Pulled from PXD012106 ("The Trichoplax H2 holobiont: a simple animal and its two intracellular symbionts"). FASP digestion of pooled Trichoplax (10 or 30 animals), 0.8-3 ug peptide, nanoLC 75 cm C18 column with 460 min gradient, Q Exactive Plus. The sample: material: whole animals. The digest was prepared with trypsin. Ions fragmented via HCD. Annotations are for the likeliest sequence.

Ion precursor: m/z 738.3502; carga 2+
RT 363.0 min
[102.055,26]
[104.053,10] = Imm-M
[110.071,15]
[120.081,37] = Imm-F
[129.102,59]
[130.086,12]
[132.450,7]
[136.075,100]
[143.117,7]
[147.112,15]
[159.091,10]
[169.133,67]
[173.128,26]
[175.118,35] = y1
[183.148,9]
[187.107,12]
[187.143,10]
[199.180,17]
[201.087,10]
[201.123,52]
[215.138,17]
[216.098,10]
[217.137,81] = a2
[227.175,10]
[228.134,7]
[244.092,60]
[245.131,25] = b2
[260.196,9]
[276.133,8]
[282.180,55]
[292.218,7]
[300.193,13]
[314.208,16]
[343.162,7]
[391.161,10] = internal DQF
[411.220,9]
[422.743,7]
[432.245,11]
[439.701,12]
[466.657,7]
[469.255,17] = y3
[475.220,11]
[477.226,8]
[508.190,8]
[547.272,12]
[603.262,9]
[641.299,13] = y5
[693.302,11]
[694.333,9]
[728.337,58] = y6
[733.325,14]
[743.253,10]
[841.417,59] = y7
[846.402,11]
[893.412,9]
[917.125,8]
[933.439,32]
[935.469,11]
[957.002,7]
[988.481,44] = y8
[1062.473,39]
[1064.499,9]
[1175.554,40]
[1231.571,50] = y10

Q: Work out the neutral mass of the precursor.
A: It comes to 1474.686 Da, via (m/z − 1.00728) × 2.

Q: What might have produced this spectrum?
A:
#1 IMDQFLSGDFFR (high, 99%)

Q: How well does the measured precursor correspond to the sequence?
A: m/z calculated: 738.3530. Resulting error: -3.8 ppm.

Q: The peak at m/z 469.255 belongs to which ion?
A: m/z 469.255 is y3: the last 3 residues (FFR), charge 1+.